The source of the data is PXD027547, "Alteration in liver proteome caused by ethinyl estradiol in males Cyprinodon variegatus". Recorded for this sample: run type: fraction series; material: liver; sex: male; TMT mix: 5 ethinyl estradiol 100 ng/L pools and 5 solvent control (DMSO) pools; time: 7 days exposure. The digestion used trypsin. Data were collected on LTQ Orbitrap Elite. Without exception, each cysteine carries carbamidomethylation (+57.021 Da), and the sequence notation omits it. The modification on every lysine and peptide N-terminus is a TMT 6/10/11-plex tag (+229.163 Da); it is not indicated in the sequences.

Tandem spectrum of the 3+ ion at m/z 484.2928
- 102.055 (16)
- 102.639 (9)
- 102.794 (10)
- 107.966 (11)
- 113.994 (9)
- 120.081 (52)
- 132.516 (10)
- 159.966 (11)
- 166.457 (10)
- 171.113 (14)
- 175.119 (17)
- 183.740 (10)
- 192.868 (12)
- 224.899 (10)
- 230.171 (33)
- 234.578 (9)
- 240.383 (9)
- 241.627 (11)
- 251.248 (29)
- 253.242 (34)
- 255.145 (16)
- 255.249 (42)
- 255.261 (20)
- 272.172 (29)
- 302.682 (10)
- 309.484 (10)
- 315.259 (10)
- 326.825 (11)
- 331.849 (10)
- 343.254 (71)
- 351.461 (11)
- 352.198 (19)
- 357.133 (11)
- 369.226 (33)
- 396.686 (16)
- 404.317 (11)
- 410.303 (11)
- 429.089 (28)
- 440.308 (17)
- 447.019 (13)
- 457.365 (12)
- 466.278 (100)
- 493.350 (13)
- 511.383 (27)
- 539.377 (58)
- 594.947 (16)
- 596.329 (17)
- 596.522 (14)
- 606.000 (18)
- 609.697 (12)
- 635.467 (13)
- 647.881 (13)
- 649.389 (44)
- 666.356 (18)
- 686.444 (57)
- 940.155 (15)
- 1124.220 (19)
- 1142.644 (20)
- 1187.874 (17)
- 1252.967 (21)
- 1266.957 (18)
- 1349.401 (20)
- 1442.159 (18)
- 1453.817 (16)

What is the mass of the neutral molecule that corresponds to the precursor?
1449.857 Da, where the mass equals 3 times (m/z − 1.00728).

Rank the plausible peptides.
LPVFVAEPPPR 99%

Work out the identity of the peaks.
{"175.119": "y1", "272.172": "y2", "369.226": "y3", "466.278": "y4", "666.356": "y6", "343.254": "b1", "440.308": "b2", "539.377": "b3", "686.444": "b4", "255.145": "y2-NH3", "352.198": "y3-NH3", "315.259": "a1", "511.383": "a3", "102.055": "E immonium", "120.081": "F immonium", "230.171": "cleaved tag"}

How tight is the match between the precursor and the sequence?
Theory gives m/z 484.2922; the error is then +1.3 ppm.

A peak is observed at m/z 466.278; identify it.
m/z 466.278 is y4: the last 4 residues (PPPR), charge 1+.